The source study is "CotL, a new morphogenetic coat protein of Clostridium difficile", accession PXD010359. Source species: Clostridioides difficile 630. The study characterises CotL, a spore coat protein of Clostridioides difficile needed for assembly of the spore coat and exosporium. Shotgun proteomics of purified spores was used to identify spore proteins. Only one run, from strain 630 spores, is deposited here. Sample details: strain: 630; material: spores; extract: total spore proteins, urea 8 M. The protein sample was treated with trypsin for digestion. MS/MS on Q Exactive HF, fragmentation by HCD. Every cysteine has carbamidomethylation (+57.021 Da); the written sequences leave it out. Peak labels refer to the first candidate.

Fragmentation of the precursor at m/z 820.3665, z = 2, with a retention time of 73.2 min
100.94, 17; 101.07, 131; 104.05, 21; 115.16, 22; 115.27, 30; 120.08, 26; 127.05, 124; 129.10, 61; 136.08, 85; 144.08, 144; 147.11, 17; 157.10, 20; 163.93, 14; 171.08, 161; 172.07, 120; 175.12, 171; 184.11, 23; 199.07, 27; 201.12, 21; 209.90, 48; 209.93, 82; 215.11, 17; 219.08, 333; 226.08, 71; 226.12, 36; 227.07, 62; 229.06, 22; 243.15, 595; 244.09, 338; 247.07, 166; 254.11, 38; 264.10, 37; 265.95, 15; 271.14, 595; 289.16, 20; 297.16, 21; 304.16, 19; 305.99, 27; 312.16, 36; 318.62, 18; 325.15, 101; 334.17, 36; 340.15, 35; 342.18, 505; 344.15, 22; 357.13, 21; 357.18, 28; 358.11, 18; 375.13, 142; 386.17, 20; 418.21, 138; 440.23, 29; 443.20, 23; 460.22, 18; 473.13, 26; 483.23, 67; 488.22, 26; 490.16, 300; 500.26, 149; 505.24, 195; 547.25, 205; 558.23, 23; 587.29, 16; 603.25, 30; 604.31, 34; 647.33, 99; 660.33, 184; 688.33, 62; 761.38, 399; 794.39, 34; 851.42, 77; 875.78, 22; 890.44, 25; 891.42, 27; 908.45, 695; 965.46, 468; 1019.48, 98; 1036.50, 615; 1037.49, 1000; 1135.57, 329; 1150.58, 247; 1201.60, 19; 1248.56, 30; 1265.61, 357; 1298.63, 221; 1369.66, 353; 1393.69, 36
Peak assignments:
1037.49 → y8
908.45 → y7
761.38 → y6
1265.61 → y10
244.09 → int(QD)
219.08 → a2
490.16 → b4
1150.58 → y9
547.25 → y4
660.33 → y5
175.12 → y1
247.07 → b2
375.13 → b3
418.21 → y3
101.07 → immonium Q
1019.48 → y8-H2O
688.33 → y11-H2O^2
357.18 → int(QDI)
891.42 → y7-NH3
488.22 → int(MQDI)
120.08 → immonium F
473.13 → b4-NH3
890.44 → y7-H2O
229.06 → b2-H2O
104.05 → immonium M
357.13 → b3-H2O
304.16 → y2
358.11 → b3-NH3
Proposed sequence: DMQDIEFTIENER (99%)
PTMs: none
Elemental formula: C68H106N18O27S
Error: -0.7 ppm
Share of listed intensity explained: 46%
Bond coverage: 11 of 12
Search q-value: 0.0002
Taxon: Clostridioides difficile
Neutral mass: 1638.718 Da
Stretches of unproven order: D1-M2